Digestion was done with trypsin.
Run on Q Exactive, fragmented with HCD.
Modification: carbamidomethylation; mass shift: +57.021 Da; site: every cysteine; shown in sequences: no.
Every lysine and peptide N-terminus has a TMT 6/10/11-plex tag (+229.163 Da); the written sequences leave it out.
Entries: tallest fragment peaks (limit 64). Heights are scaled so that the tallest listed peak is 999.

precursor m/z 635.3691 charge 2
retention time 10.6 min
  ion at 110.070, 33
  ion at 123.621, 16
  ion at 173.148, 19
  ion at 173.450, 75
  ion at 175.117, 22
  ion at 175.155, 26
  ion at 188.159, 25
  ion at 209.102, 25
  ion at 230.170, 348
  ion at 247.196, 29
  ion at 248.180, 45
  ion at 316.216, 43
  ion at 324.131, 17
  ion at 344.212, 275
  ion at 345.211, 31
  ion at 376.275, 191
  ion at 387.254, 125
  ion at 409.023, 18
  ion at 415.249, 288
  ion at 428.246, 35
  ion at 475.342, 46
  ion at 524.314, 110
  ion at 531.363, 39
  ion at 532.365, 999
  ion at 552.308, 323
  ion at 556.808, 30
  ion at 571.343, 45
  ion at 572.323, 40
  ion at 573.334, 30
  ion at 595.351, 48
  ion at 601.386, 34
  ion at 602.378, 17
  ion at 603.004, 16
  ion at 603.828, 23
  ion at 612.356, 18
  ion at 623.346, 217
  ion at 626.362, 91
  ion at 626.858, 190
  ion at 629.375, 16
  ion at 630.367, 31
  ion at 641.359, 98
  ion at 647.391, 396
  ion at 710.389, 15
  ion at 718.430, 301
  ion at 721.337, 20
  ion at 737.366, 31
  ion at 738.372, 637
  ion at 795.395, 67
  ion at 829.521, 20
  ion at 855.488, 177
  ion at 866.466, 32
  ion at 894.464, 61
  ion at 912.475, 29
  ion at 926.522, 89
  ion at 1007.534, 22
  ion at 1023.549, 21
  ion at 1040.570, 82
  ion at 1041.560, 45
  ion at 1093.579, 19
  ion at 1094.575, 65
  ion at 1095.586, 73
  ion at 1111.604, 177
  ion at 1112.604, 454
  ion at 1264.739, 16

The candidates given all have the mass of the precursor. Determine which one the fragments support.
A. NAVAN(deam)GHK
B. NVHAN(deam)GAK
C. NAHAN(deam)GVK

Choice C, NAHAN(deam)GVK. Number of matched b and y ions: 7 for A, 4 for B and 15 for C.

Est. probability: 0.99
What each peak is:
532.365 y3
738.372 b5
647.391 y4
230.170 intact tag
552.308 b3
718.430 y5
415.249 b2
344.212 b1
623.346 b4
376.275 y1
626.858 p-NH3++
855.488 y6
387.254 a2
524.314 a3
626.362 p-H2O++
926.522 y7
795.395 b6
894.464 b7
595.351 a4
475.342 y2
316.216 a1
428.246 y6++
110.070 Imm-H
866.466 a7
630.367 y4-NH3
209.102 internal-AH
324.131 internal-HAN(deam)